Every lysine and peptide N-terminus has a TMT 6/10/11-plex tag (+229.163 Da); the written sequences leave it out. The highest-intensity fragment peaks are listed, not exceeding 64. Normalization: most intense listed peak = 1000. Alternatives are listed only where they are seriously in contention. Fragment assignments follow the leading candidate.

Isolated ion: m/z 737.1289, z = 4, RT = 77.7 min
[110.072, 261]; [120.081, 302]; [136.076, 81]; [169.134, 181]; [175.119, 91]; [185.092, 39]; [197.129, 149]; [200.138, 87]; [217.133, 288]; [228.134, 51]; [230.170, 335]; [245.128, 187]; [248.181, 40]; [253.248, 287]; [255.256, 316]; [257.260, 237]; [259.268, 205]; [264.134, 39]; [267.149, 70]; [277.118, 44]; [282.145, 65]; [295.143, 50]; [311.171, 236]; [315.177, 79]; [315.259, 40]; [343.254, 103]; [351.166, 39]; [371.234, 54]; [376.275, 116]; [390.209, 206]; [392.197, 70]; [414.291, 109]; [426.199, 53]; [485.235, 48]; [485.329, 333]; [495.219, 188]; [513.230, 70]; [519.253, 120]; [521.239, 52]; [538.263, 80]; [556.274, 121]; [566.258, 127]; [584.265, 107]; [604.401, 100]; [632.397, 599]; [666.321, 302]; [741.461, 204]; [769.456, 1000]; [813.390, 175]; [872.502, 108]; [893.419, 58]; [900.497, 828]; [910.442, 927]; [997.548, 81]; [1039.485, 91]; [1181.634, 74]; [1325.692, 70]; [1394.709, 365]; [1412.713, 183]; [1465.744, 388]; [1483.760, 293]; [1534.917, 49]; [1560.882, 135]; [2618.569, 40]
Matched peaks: 175.119: y1 +R; 390.209: y4 +SAG; 519.253: y5 +E; 666.321: y6 +F; 813.390: y7 +F; 910.442: y8 +P; 1039.485: y9 +E; 343.254: b1 +I; 414.291: b2 +A; 485.329: b3 +A; 632.397: b4 +F; 769.456: b5 +H; 900.497: b6 +M; 997.548: b7 +P; 1181.634: b9 +PS; 1325.692: b11 +SG; 1412.713: b12 +S; 1483.760: b13 +A; 893.419: y8-17; 1394.709: b12-18; 1465.744: b13-18; 315.259: a1; 604.401: a4; 741.461: a5; 872.502: a6; 169.134: int(PV-28); 185.092: int(PS); 197.129: int(PV); 200.138: int(NL-28); 217.133: int(PF-28); 228.134: int(NL); 245.128: int(PF); 264.134: int(PPS-18); 267.149: int(FF-28); 277.118: int(FE); 282.145: int(PPS); 295.143: int(FF); 311.171: int(PVN); 392.197: int(PFF); 426.199: int(PPSSG); 513.230: int(FHMP); 521.239: int(EPFF); 110.072: H immonium; 120.081: F immonium; 230.170: cleaved tag
Best match: IAAFHMPPSSGSAPVNLEPFFESAGR (high, 99%)
PTMs: only the fixed ones | Molecular formula: C131[13C]4H202N33[15N]O38S | Calculated mass: 2944.4745 Da | Protein: p54 protein (p54, O49927) | Position in protein: 201-226 | Taxon: Pisum sativum | Measured neutral mass: 2944.486 Da | Order taken from the database: P8-S9, S10-G11, P14-L17, S23-G25

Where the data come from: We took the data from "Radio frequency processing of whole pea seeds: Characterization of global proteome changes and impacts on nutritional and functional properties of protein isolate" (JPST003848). The sample derives from Lathyrus oleraceus subsp. oleraceus. Protease: trypsin. Which instrument? Q Exactive.